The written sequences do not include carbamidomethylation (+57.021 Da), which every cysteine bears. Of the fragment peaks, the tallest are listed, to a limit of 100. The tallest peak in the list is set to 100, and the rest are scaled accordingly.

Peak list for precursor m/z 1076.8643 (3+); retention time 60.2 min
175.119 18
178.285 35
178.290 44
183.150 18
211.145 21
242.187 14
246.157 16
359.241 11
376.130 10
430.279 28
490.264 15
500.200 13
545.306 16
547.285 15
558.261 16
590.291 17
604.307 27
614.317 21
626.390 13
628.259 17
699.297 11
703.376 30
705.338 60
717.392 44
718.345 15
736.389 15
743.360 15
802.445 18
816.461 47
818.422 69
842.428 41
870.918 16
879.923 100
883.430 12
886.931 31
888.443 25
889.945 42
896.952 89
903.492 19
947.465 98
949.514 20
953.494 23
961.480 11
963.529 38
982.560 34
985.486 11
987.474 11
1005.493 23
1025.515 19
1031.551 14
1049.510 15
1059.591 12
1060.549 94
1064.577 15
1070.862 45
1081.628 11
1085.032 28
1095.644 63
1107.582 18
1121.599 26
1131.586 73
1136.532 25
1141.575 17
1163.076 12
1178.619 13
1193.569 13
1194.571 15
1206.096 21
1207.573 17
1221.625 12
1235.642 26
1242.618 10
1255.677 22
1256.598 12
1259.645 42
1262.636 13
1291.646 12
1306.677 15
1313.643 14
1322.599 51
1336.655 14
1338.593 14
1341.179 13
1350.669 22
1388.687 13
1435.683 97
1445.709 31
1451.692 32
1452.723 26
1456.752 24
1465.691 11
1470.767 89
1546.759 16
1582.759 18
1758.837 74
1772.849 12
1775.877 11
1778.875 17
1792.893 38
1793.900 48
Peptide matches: unassigned
Precursor neutral mass: 3227.571 Da

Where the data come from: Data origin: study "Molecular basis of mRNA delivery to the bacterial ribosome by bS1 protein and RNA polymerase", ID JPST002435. Sample origin: Escherichia coli. Sample conditions: fraction: peptide SEC fraction 6. The proteins had been digested by trypsin. Mass spectrometer: Orbitrap Fusion Lumos. Fragmentation method: HCD.